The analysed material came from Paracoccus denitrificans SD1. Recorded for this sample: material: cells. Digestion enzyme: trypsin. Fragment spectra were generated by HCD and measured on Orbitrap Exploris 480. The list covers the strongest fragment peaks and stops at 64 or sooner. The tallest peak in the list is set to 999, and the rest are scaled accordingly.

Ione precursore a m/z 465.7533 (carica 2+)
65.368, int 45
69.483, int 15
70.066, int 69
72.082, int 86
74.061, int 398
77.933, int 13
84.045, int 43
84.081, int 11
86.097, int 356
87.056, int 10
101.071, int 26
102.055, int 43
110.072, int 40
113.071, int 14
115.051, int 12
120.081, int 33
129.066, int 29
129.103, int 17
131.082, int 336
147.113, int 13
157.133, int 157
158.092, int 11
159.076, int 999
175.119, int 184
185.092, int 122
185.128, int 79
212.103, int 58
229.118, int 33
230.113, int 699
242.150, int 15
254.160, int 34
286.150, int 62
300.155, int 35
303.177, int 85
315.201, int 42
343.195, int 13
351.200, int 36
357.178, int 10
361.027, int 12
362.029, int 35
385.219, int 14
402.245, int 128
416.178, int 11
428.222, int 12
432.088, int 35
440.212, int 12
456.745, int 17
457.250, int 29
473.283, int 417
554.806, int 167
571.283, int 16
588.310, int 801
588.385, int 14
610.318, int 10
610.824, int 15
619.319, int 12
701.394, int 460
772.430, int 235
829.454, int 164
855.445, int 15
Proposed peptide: TGALDAVQR
How sure: high, 99%
Precursor mass error: -1.1 ppm
Share of listed intensity explained: 88%
Backbone bonds with an ion: 8 of 8
Taxon: Paracoccus denitrificans
Neutral mass: 929.492 Da
Order taken from the database: none
Marked peaks: imm V (72.082), a1 (74.061), imm Q-NH3 (84.045), imm L/I (86.097), imm Q (101.071), GA internal (129.066), a2 (131.082), AL-CO internal (157.133), y1-NH3 (158.092), b2 (159.076), y1 (175.119), AL internal (185.128), b3-H2O (212.103), LD internal (229.118), b3 (230.113), GAL internal (242.150), y2-NH3 (286.150), ALD internal (300.155), y2 (303.177), a4 (315.201), b4 (343.195), y6 2+ (351.200), GALD internal (357.178), y3-NH3 (385.219), y3 (402.245), b5-H2O (440.212), prec-H2O 2+ (456.745), y4 (473.283), y5-NH3 (571.283), y5 (588.310), b7-H2O (610.318), y6 (701.394), y7 (772.430), y8 (829.454)